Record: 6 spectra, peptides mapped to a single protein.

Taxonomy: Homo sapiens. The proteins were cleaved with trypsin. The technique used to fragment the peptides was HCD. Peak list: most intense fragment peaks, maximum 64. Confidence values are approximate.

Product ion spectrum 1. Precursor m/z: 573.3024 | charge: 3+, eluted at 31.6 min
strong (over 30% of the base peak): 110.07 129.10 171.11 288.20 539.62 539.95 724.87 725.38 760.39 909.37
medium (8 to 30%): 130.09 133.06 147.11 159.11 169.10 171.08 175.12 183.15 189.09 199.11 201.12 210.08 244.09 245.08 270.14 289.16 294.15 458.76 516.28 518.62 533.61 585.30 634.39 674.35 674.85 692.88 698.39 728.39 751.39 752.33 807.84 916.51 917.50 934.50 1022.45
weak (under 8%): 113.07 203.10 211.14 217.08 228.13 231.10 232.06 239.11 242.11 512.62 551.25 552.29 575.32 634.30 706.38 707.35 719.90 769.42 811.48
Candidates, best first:
  TPATAEAQHIIYKM[+15.9949]K 0.99
Matched peaks: H immonium at 110.07, y1-H2O+ at 129.10, y1-NH3+ at 130.09, y1+ at 147.11, a2+ at 171.11, b2+ at 199.11, b3+ at 270.14, y2+ at 294.15, y4+ at 585.30, y5-CH4SO+ at 634.39, y11++ at 674.35, y11++ M+1 at 674.85, y12-CH4SO++ at 692.88, y5+ at 698.39, y12++ at 724.87, y12++ M+1 at 725.38, y13-CH4SO++ at 728.39, y13-H2O++ at 751.39, y13++ at 760.39, y6+ at 811.48

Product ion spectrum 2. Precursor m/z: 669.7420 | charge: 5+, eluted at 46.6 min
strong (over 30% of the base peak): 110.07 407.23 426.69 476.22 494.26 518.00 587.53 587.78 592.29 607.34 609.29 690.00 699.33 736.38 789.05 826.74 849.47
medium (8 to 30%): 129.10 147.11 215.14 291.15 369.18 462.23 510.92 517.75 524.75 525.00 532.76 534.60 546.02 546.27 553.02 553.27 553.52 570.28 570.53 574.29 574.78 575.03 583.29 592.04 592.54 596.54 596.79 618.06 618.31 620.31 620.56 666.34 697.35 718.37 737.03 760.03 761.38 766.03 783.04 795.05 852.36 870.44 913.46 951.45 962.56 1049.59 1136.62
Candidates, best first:
  [-17.0265]-QFRGHQDVITLDHAYHGHLSSLIEISPYK 0.99
Matched peaks: H immonium at 110.07, y1-H2O+ at 129.10, y1+ at 147.11, internal-IT at 215.14, b6++ at 369.18, y3+ at 407.23, b7++ at 426.69, b8++ at 476.22, y4+ at 494.26, b13+++ at 510.92, b9++ at 532.76, b14+++ at 534.60, b10-H2O++ at 574.29, b10-NH3++ at 574.78, b10++ at 583.29, y5+ at 607.34, b5+ at 609.29, p-NH3^5 at 666.34, b12++ at 697.35, b18+++ at 699.33, y6-H2O+ at 718.37, y6+ at 736.38, b19+++ at 737.03, b20+++ at 766.03, b21+++ at 795.05, y7+ at 849.47, b23+++ at 870.44, b24+++ at 913.46, y8+ at 962.56, y9+ at 1049.59, y10+ at 1136.62

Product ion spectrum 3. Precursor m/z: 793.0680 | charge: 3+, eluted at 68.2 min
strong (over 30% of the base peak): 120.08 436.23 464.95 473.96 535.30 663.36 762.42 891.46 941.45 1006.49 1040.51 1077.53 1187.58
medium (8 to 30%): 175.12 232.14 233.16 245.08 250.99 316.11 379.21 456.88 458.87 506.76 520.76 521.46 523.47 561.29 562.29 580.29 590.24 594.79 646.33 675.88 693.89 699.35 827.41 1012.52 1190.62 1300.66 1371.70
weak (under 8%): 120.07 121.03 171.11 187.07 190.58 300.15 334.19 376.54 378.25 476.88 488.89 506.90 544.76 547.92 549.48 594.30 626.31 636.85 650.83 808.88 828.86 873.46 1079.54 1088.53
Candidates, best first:
  VAEYVHGAGGVFIADEVQVGFGR 0.99
Matched peaks: F immonium at 120.08, b2+ at 171.11, y1+ at 175.12, internal-AD at 187.07, y2+ at 232.14, internal-DE at 245.08, b3+ at 300.15, internal-ADE at 316.11, y3+ at 379.21, y4+ at 436.23, b11++ at 520.76, y5+ at 535.30, b5+ at 562.29, b12++ at 594.30, b12++ M+1 at 594.79, y6-NH3+ at 646.33, b13++ at 650.83, y6+ at 663.36, b6+ at 699.35, y7+ at 762.42, b8+ at 827.41, y8-H2O+ at 873.46, y8+ at 891.46, b10+ at 941.45, y9+ at 1006.49, a11+ at 1012.52, b11+ at 1040.51, y10+ at 1077.53, b12+ at 1187.58, y11+ at 1190.62, b13+ at 1300.66, b14+ at 1371.70

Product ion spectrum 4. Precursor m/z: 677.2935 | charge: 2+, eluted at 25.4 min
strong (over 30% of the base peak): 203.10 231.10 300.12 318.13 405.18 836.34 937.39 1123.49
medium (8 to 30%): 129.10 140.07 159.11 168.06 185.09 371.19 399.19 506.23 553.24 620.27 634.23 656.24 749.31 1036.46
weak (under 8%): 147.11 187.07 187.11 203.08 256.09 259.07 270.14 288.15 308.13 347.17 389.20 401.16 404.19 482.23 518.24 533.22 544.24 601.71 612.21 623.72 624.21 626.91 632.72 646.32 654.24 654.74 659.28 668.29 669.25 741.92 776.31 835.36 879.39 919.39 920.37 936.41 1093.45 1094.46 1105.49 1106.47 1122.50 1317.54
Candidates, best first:
  TESVTSEN[+0.9840]TPC[+57.0215]K 0.99
Matched peaks: y1-H2O+ at 129.10, y1+ at 147.11, internal-SV-CO at 159.11, internal-SV at 187.11, a2+ at 203.10, b2+ at 231.10, internal-SVT-H2O at 270.14, internal-SVT at 288.15, b3-H2O+ at 300.12, b3+ at 318.13, b4-H2O+ at 399.19, y3+ at 404.19, b5+ at 518.24, y10-H2O++ at 553.24, y5+ at 620.27, p-H2O++ at 668.29, y6+ at 749.31, y7+ at 836.34, y8-H2O+ at 919.39, y8-NH3+ at 920.37, y8+ at 937.39, y9+ at 1036.46, y10-H2O+ at 1105.49, y10-NH3+ at 1106.47, y10+ at 1123.49

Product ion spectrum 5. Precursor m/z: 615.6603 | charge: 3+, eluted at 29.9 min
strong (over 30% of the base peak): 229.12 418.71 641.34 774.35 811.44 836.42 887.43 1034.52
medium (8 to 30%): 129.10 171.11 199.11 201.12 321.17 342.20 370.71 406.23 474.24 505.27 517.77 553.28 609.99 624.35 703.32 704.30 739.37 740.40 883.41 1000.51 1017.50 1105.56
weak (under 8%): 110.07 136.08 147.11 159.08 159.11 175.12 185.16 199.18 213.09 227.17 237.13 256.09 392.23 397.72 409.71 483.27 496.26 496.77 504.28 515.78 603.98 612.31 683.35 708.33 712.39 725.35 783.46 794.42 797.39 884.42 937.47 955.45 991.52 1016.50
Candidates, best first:
  KEFVHVAPTPDTYRGK 0.99
Matched peaks: H immonium at 110.07, y1-H2O+ at 129.10, Y immonium at 136.08, y1+ at 147.11, internal-VA at 171.11, internal-PT at 199.11, internal-PD at 213.09, internal-VH at 237.13, b5++ at 321.17, b6++ at 370.71, b7-NH3++ at 397.72, b7++ at 406.23, y7-H2O++ at 409.71, y7++ at 418.71, internal-FVHV at 483.27, b9-H2O++ at 496.26, b4+ at 504.28, b9++ at 505.27, y9++ at 517.77, y10++ at 553.28, p-NH3+++ at 609.99, y5+ at 624.35, b5+ at 641.34, y6+ at 739.37, b6+ at 740.40, y14++ at 794.42, b7+ at 811.44, y7+ at 836.42, y8+ at 937.47, y9-NH3+ at 1017.50, y9+ at 1034.52, y10+ at 1105.56

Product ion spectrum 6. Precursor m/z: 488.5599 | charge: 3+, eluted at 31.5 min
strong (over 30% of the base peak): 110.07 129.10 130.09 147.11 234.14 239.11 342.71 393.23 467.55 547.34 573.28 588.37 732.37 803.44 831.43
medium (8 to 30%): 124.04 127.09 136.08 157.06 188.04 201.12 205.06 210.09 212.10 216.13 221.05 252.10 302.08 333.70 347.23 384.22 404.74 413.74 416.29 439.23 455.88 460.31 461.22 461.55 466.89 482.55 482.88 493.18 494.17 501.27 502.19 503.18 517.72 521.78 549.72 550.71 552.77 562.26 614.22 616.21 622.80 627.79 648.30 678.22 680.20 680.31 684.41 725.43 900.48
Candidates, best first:
  NGMC[+57.0215]TDTHSLLSK 0.99
Matched peaks: H immonium at 110.07, y1-H2O+ at 129.10, y1-NH3+ at 130.09, y1+ at 147.11, internal-SL at 201.12, y2-H2O+ at 216.13, y2+ at 234.14, internal-TH at 239.11, y6-H2O++ at 333.70, y6++ at 342.71, y3+ at 347.23, y7-H2O++ at 384.22, y7++ at 393.23, internal-THSL at 439.23, y4+ at 460.31, p-H2O+++ at 482.55, p-NH3+++ at 482.88, b9-NH3++ at 494.17, y9++ at 501.27, y5+ at 547.34, b10-NH3++ at 550.71, y6+ at 684.41, y8+ at 900.48

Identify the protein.
Ethanolamine-phosphate phospho-lyase (ETNPPL, Q8TBG4).

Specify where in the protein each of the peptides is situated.
QFRGHQDVITLDHAYHGHLSSLIEISPYK (125-153), KEFVHVAPTPDTYRGK (162-177), VAEYVHGAGGVFIADEVQVGFGR (232-254), TPATAEAQHIIYKMK (379-393), TESVTSENTPCK (444-455), NGMCTDTHSLLSK (483-495).

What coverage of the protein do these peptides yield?
covered=108; length=499 residues; coverage=22%